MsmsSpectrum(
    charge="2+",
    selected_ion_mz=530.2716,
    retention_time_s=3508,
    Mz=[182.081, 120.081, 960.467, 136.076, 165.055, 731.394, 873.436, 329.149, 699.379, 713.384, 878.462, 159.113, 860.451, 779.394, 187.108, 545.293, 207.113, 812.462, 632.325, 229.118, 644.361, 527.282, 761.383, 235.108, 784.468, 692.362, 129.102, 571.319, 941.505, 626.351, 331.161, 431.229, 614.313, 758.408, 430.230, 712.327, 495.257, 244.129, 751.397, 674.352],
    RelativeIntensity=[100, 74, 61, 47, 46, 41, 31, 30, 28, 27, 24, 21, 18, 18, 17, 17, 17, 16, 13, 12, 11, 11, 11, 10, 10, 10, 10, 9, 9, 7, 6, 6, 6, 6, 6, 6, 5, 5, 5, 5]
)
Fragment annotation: 182.081 is y(1)+ +Y | 329.149 is y(2)+ +F | 758.408 is y(6)+ | 873.436 is y(7)+ +D | 960.467 is y(8)+ +S | 187.108 is b(2)+ +VS | 430.230 is b(4)+ +DK | 644.361 is b(6)+ +TL | 731.394 is b(7)+ +S | 878.462 is b(8)+ +F | 626.351 is b(6)-H2O+ | 713.384 is b(7)-H2O+ | 860.451 is b(8)-H2O+ | 159.113 is a(2)+ | 207.113 is internal SF-CO | 235.108 is internal SF | 244.129 is internal DK | 331.161 is internal SDK | 120.081 is immonium F | 136.076 is immonium Y
Putative peptide: VSDKTLSFY (prob. 99%)
Protein match: ATP-binding cassette sub-family F member 2 (ABCF2, Q9UG63)
Measured neutral mass: 1058.529 Da
Residues whose order the peaks leave open: T5-L6

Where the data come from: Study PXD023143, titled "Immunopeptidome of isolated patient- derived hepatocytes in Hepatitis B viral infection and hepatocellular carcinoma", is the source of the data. Species sampled: Homo sapiens. Conditions of this sample: extract: HLA-I bound peptides (immunoprecipitation). Proteolytic digestion was not part of the sample preparation. The instrument was Orbitrap Fusion Lumos, and the fragmentation method was HCD.